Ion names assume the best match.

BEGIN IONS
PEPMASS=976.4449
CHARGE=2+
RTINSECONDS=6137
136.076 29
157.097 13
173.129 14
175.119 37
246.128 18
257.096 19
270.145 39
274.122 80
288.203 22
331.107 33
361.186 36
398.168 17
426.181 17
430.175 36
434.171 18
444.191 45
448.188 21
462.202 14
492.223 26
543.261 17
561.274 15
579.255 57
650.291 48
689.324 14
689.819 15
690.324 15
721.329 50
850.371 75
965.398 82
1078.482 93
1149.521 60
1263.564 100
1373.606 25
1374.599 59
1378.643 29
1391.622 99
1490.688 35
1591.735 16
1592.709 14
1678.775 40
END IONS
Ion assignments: 175.119: y1, 246.128: a2, 274.122: b2, 361.186: y3, 444.191: b4-H2O, 448.188: int. C(cam)STV, 462.202: b4, 492.223: y4, 543.261: b5-H2O, 561.274: b5, 579.255: y5, 650.291: y6, 689.324: b6, 721.329: y7, 850.371: y8, 965.398: y9, 1078.482: y10, 1149.521: y11, 1263.564: y12, 1373.606: y13-H2O, 1374.599: y13-NH3, 1391.622: y13, 1490.688: y14, 1678.775: y16
Hits: {"IC(cam)STVQNALDEAASMGER": 0.99}
Modifications: carbamidomethylation on C2
Formula: C77H130N24O31S2
Monoisotopic mass: 1950.8775 Da
Error: -1.2 ppm
Bond coverage: 14 of 17
Protein match: C2 domain-containing protein (NEMVEDRAFT_v1g91324, A7RS41)
Residues: 563-580
Organism: Nematostella vectensis
Order not fixed by the main ion series: I1-C2, S3-T4, G16-E17

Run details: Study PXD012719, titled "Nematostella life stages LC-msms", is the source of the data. The sample comes from Nematostella vectensis. Proteolysis: trypsin. Precursors were fragmented using HCD; instrument: Q Exactive.